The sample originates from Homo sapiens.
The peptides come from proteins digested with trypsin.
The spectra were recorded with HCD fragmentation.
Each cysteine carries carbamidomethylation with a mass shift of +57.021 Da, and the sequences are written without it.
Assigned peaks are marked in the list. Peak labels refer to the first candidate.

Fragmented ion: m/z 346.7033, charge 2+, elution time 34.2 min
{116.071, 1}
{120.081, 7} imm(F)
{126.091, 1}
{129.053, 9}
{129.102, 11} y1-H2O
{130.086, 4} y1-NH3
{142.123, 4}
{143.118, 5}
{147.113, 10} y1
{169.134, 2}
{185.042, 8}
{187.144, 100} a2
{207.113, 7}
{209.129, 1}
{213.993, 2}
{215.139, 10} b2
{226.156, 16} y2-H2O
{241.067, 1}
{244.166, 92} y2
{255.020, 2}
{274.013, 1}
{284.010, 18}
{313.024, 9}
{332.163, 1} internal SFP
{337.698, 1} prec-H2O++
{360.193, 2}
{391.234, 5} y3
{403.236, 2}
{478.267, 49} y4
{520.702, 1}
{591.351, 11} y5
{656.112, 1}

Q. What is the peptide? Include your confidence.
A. {"TLSFPK": "95%"}

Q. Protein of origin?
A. Cas scaffolding protein family member 4 (CASS4, Q9NQ75), residues 147 to 152 (other genes whose proteins hold it: 1).